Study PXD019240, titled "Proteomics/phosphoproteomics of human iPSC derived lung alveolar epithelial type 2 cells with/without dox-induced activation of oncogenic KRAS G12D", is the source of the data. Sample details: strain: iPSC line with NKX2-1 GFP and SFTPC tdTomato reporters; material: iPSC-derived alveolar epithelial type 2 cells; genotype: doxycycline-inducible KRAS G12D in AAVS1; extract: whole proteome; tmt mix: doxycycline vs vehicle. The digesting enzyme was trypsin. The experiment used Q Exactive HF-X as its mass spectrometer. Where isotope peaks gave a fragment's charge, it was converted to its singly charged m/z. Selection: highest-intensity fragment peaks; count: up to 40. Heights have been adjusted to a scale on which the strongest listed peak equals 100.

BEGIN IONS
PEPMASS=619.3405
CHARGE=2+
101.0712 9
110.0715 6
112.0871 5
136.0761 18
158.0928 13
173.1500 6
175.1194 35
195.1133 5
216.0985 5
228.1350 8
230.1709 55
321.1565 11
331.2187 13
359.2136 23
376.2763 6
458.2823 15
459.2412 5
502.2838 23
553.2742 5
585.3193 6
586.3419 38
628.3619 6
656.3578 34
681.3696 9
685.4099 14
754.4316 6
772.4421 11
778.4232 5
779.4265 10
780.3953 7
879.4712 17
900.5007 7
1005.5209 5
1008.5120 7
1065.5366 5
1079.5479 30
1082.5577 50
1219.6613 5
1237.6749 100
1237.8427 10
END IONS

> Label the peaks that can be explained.
mz,ion
175.1194,y1 +R
553.2742,y4 +SQY
780.3953,y6 +QV
879.4712,y7 +V
359.2136,b1 +(tmt)-E
458.2823,b2 +V
586.3419,b3 +Q
685.4099,b4 +V
772.4421,b5 +S
900.5007,b6 +Q
158.0928,y1-17
321.1565,y2-17
754.4316,b5-18
331.2187,a1
1237.6749,precursor
101.0712,imm Q
112.0871,imm R-17
136.0761,imm Y
230.1709,tag ion

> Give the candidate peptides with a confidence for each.
(tmt)-EVQVSQYR
ID confidence: 99%

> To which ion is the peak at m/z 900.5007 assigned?
The annotation at m/z 900.5007 is b6, which stands for the first 6 residues (EVQVSQ), charge 1+.

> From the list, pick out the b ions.
b1, b2, b3, b4, b5 and b6.

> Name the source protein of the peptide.
REST corepressor 2 (RCOR2, Q8IZ40), residues 242 to 249.

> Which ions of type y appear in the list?
y1, y4, y6 and y7.